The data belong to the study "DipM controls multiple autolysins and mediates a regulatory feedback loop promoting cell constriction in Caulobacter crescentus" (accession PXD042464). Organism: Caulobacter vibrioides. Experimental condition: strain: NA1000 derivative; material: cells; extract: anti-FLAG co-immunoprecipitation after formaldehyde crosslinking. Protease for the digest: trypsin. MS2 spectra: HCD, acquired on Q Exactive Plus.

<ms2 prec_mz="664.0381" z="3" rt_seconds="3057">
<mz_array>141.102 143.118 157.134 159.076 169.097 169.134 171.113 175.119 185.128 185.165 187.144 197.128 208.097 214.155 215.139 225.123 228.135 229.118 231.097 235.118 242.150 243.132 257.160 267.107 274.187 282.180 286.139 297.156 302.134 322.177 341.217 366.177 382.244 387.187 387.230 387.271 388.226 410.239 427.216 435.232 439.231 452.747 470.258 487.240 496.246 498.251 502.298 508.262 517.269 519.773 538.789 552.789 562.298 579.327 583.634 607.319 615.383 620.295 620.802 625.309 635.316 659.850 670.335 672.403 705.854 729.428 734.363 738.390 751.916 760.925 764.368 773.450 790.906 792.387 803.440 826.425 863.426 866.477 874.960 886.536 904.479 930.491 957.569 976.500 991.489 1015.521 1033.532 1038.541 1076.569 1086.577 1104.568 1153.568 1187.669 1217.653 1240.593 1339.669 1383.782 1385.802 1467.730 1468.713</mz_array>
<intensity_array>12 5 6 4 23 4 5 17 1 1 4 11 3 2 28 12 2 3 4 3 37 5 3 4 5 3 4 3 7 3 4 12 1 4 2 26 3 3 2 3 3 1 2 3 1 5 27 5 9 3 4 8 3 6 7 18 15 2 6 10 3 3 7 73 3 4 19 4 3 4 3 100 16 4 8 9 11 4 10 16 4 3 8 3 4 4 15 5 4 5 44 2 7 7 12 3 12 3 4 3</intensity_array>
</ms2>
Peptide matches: {"LQVEHPVTEAITGIDLVR": "very high, 99%"}
Modified residues: none; Elemental formula: C88H148N24O28; Theoretical neutral mass: 1989.0895 Da; Matched intensity: 71%; Bond coverage: 15 of 17; Protein: Biotin carboxylase (CCNA_01961, A0A0H3CAS3)
Peak labels: y1 = 175.12, y2 = 274.19, y3 = 387.27, y4 = 502.30, y5 = 615.38, y6 = 672.40, y7 = 773.45, y7^2+ = 387.23, y8 = 886.54, y9 = 957.57, y11 = 1187.67, y13 = 1383.78, y14^2+ = 760.93, b2 = 242.15, b3 = 341.22, b4 = 470.26, b5 = 607.32, b7 = 803.44, b8^2+ = 452.75, b9 = 1033.53, b9^2+ = 517.27, b10 = 1104.57, b10^2+ = 552.79, b11 = 1217.65, b12^2+ = 659.85, y2-NH3 = 257.16, y14-H2O^2+ = 751.92, y17-NH3^2+ = 930.49, b2-NH3 = 225.12, b9-H2O = 1015.52, b9-H2O^2+ = 508.26, a2 = 214.16, a5 = 579.33, a10 = 1076.57, internal GI-CO = 143.12, internal AI-CO = 157.13, internal TG = 159.08, internal PV-CO = 169.13, internal GI = 171.11, internal AI = 185.13, internal IT-CO = 187.14, internal PV = 197.13, internal IT = 215.14, internal QV = 228.14, internal VE = 229.12, internal TE = 231.10, internal HP = 235.12, internal EH = 267.11, internal GID = 286.14, internal TEA = 302.13, internal VEH = 366.18, internal TGID = 387.19, internal PVTE = 427.22, internal HPVT = 435.23
Likely also present: EIPAIGAVSDGDKIWTYR/3 at m/z 664.35, with b2 = 243.13, y3 = 439.23, y4 = 625.31, y5 = 738.39, y8 = 1038.54, y9 = 1153.57, y10 = 1240.59, y11 = 1339.67, y13 = 1467.73